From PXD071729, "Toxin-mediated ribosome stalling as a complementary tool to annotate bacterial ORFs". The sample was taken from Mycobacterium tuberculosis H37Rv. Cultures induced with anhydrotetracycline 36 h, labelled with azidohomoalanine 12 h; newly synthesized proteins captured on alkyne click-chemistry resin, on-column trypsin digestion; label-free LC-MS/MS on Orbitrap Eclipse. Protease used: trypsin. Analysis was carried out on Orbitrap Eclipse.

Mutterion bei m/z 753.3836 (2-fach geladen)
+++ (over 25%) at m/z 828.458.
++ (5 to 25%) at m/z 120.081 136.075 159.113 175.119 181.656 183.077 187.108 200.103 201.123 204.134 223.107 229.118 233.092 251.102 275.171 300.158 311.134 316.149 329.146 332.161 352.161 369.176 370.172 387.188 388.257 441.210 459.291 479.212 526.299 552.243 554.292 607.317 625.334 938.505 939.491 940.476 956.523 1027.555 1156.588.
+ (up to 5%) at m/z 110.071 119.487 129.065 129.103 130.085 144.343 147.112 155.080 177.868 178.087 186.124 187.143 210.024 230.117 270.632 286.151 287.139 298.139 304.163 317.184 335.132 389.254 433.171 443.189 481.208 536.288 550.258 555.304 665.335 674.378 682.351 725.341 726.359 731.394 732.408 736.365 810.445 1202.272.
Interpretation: YSVEAQPGSQALAGK
ID confidence: 99%
Modifications: none
Chemical formula: C65H104N18O23
Share of listed intensity explained: 70%
Backbone bonds with an ion: 12 of 14
Source protein: Secreted protein (Rv1006, O05592)
Residues: 418-432
Species: Mycobacterium tuberculosis
Neutral mass: 1504.753 Da
Stretches of unproven order: Y1-S2, S9-Q10
Fragment annotation: 129.065 = internal AG; 129.103 = y1-H2O; 130.085 = y1-NH3; 136.075 = Y immonium; 147.112 = y1; 155.080 = internal PG; 186.124 = y2-H2O; 187.108 = y2-NH3; 200.103 = internal AQ; 201.123 = internal VE-CO; 204.134 = y2; 223.107 = a2; 229.118 = internal VE; 233.092 = b2-H2O; 251.102 = b2; 275.171 = y3; 298.139 = internal SVE-H2O; 300.158 = internal VEA; 311.134 = internal EAQ-H2O; 316.149 = internal SVE; 329.146 = internal EAQ; 332.161 = b3-H2O; 370.172 = internal QPGS; 387.188 = internal SVEA; 388.257 = y4; 441.210 = internal PGSQA; 459.291 = y5; 479.212 = b4; 550.258 = b5; 554.292 = internal PGSQAL; 674.378 = y7; 731.394 = y8; 810.445 = y9-H2O; 828.458 = y9; 938.505 = y10-H2O; 939.491 = y10-NH3; 956.523 = y10; 1027.555 = y11; 1156.588 = y12